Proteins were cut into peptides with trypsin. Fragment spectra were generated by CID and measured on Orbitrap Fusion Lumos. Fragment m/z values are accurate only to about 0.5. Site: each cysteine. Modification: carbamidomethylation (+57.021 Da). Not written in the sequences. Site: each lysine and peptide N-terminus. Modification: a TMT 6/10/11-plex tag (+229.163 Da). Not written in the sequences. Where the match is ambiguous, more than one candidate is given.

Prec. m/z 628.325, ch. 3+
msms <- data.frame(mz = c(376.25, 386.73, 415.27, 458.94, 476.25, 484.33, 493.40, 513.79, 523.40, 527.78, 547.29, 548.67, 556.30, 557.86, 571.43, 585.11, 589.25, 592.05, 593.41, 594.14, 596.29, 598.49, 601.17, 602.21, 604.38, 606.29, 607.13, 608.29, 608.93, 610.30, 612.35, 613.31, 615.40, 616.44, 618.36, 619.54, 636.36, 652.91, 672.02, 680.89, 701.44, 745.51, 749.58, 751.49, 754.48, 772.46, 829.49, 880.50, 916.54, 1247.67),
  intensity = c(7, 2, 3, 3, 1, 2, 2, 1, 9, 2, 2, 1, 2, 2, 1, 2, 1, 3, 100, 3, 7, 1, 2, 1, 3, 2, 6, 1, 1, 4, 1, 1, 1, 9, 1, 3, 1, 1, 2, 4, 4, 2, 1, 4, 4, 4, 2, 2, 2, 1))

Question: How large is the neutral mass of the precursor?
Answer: A neutral mass of 1881.953 Da follows from (m/z − 1.00728) × 3.

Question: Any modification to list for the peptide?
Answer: Yes, record oxidation on M14.

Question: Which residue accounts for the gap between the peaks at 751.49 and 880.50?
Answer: The spacing of 129.01 matches glutamate (E), whose residue mass is 129.04.

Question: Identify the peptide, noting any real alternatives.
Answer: SQGGAAAGSSEDLM(ox)K (99%)

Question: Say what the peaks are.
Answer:
415.27  b_8^2
458.94  b_9^2
493.40  b_10-18^2
523.40  y_2
556.30  y_8^2
592.05  y_9^2
680.89  b_13^2
701.44  b_6
745.51  b_14-18^2
751.49  y_4
772.46  b_7
829.49  b_8
880.50  y_5
916.54  b_9